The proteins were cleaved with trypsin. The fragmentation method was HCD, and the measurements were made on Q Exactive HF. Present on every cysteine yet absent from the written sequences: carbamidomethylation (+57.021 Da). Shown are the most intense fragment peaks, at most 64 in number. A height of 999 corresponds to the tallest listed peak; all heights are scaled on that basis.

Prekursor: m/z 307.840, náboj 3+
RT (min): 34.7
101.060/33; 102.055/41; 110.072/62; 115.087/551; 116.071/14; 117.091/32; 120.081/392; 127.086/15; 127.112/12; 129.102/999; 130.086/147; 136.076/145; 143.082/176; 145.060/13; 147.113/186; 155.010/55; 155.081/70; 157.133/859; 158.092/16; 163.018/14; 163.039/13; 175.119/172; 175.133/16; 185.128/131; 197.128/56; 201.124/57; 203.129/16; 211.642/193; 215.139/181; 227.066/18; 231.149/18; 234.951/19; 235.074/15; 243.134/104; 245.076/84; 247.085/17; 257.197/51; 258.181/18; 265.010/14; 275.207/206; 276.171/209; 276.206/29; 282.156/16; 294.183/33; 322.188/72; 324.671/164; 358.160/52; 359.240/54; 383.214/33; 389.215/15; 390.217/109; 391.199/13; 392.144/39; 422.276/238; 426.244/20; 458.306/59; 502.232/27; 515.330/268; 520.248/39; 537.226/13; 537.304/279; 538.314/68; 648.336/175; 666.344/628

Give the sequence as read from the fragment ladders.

The precursor, m/z 307.840 with charge state 3+, has neutral mass 920.498 Da.

y series, C-terminal end first, starting from the mass of water plus a proton (19.018):
y1 147.113: +128.095 = K
y2 275.207: +128.094 = K
y3 422.276: +147.069 = F
y4 537.304: +115.028 = D
y5 666.344: +129.040 = E
Last y ion to whole peptide (MH+): 255.16 = a gap, perhaps R + V

The steps fix [gap 255.16]EDFKK, where a mass stands for residues that they leave open.

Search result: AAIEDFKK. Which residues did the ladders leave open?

The gap of 255.16 is AAI, calculated 255.158.
Whole peptide: calculated 920.497 Da, measured 920.498.

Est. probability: 99%
What each peak is: 102.055 imm E; 115.087 a2; 120.081 imm F; 129.102 y1-18; 130.086 y1-17; 143.082 b2; 147.113 y1; 157.133 internal-AI-28; 185.128 internal-AI; 203.129 y3-17(2+); 211.642 y3(2+); 215.139 internal-IE-28; 227.066 internal-ED-18; 243.134 internal-IE; 245.076 internal-ED; 257.197 y2-18; 258.181 y2-17; 275.207 y2; 276.171 internal-FK; 324.671 y5-18(2+); 358.160 internal-IED; 390.217 y6(2+); 391.199 internal-DFK; 392.144 internal-EDF; 422.276 y3; 537.304 y4; 648.336 y5-18; 666.344 y5